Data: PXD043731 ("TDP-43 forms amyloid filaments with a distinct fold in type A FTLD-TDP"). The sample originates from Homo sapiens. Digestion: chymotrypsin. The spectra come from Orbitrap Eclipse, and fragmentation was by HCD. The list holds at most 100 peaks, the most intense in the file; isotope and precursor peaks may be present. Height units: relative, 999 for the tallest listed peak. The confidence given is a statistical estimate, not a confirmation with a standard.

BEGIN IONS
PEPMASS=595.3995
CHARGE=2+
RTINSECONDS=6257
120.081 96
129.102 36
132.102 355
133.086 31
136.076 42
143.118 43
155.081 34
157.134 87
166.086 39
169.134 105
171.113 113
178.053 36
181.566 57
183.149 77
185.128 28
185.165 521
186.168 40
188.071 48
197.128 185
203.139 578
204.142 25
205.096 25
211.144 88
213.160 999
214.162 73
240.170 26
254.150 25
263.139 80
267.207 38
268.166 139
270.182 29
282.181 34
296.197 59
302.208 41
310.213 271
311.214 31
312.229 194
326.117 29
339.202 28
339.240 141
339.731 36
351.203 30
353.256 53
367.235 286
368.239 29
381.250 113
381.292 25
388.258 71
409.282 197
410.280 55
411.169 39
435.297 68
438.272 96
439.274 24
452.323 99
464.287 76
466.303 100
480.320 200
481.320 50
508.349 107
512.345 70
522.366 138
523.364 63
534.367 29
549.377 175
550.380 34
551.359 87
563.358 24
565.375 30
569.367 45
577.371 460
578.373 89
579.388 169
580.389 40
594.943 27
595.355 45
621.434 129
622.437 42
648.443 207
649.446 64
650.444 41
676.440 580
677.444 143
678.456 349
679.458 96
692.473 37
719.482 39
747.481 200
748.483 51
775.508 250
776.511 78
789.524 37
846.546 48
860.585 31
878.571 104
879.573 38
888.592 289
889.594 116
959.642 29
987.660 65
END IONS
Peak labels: 132.10 y1+ | 203.14 y2+ | 302.21 y3+ | 512.35 y5+ | 569.37 y6+ | 878.57 y9+ | 213.16 b2+ | 312.23 b3+ | 409.28 b4+ | 508.35 b5+ | 621.43 b6+ | 678.46 b7+ | 775.51 b8+ | 888.59 b9+ | 987.66 b10+ | 185.13 y2-H2O+ | 185.17 a2+ | 143.12 LG-CO internal | 155.08 GP internal | 169.13 VP-CO internal | 171.11 LG internal | 183.15 PL-CO internal | 197.13 VP internal | 211.14 PL internal | 268.17 LGP internal | 270.18 VLG internal | 296.20 VPV internal | 310.21 IVP internal | 367.24 PVLG internal | 381.25 LGPL internal | 464.29 PVLGP internal | 577.37 PVLGPL internal | 186.17 a2+ 13C | 204.14 y2+ 13C | 214.16 b2+ 13C | 311.21 IVP internal 13C | 368.24 PVLG internal 13C | 578.37 PVLGPL internal 13C | 622.44 b6+ 13C | 679.46 b7+ 13C | 776.51 b8+ 13C | 879.57 y9+ 13C | 889.59 b9+ 13C
Call: VIVPVLGPLVAL - confident
Modifications: none; Mass error: -0.1 ppm; Backbone bonds with an ion: 10 of 11; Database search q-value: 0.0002; From protein: Myelin-oligodendrocyte glycoprotein (MOG, Q16653); Position in protein: 213-224; Organism: Homo sapiens; Order not fixed by the main ion series: V1-I2